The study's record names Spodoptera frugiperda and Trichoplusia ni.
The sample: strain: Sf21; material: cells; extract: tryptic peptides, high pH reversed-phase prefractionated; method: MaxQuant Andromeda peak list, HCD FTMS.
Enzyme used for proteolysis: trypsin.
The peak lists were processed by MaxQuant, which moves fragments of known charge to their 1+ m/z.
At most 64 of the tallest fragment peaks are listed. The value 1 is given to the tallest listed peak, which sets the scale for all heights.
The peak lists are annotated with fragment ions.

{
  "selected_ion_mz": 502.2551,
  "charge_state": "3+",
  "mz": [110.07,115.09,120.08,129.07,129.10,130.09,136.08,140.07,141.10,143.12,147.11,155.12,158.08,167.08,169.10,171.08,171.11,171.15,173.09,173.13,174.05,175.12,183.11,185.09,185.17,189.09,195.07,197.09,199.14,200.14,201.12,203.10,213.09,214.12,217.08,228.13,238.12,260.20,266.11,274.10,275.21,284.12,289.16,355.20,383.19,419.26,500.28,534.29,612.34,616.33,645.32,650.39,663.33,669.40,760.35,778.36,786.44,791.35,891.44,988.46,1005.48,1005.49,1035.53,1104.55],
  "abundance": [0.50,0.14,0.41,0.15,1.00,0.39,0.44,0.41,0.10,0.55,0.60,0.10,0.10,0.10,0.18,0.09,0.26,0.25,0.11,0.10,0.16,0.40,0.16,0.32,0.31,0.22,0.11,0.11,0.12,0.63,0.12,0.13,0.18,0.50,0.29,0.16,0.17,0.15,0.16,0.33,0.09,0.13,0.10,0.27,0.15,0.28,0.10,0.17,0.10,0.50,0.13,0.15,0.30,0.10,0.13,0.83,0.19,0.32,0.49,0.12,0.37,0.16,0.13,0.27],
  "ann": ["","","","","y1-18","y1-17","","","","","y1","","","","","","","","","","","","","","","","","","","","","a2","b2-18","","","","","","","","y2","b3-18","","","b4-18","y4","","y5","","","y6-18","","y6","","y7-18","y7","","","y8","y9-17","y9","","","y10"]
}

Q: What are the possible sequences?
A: ETAVVNIDEDGSKK
Confidence: secure, 99%

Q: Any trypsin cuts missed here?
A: 1 found, after K13.